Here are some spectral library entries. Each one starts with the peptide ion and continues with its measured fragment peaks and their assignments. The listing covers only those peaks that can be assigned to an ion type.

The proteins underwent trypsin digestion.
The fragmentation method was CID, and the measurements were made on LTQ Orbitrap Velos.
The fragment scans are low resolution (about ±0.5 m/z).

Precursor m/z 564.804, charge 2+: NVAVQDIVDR
186.08 15 a2
214.08 17 b2
268.13 3 b3-NH3
285.11 17 b3
290.13 5 y2
384.23 14 b4
389.26 6 y3
502.29 6 y4
507.90 11 y9^2+
617.35 18 y5
627.43 4 b6
740.38 6 b7
745.44 46 y6
746.45 11 y6 isotope
826.51 3 y7-H2O
839.52 6 b8
844.51 35 y7
845.49 9 y7 isotope
915.57 100 y8
916.55 28 y8 isotope
ID confidence: 0.99

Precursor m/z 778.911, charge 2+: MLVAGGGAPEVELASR
344.17 6 b3
415.12 4 b4
446.29 4 y4
529.28 4 b6
575.32 4 y5
586.25 4 b7
607.44 9 y13^2+
629.35 7 a8
639.31 13 b8-H2O
657.14 57 y14^2+
713.42 2 y15^2+
769.98 16 prec-H2O^2+
900.50 100 y8
901.48 29 y8 isotope
971.49 15 y9
972.53 5 y9 isotope
982.58 3 b11
1028.56 17 y10
1029.52 5 y10 isotope
1085.56 21 y11
1086.63 7 y11 isotope
1111.42 4 b12
1142.56 36 y12
1143.59 16 y12 isotope
1213.64 23 y13
1214.64 12 y13 isotope
1224.60 3 b13
1225.67 2 b13 isotope
1312.74 4 y14
ID confidence: 0.99

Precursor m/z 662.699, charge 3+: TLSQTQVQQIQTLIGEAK
404.26 41 y4
430.29 21 b4 or y8^2+
477.92 10 y9-H2O^2+
498.88 15 b9-H2O^2+
507.92 42 b9^2+
517.27 49 y5
531.34 9 b5
555.49 16 b10-H2O^2+
564.28 39 b10^2+
614.90 34 y11^2+
619.22 9 b11-H2O^2+
630.36 30 y6
669.86 22 b12-H2O^2+
726.53 84 b13-H2O^2+
731.42 73 y7
732.51 16 y7 isotope
735.55 34 b13^2+
740.43 15 b7-H2O
758.38 28 b7
779.27 17 y14^2+
792.15 88 b14^2+
820.37 39 b15^2+
859.52 100 y8
860.60 23 y8 isotope
868.42 9 b8-H2O
869.42 13 b8-NH3
876.17 14 b16-H2O^2+
885.20 38 b16^2+
886.56 72 y16^2+
920.83 13 b17^2+
972.60 20 y9
973.60 9 y9 isotope
1014.51 51 b9
1015.49 13 b9 isotope
1100.65 10 y10
1127.60 15 b10
ID confidence: 0.99

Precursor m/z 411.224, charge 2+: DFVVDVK
235.04 36 a2
246.15 9 y2
263.06 38 b2
361.19 7 y3
362.16 22 b3
402.26 16 prec-H2O^2+
460.28 43 y4
461.24 3 b4
559.37 100 y5
560.37 2 y5 isotope
576.27 6 b5
ID confidence: 0.99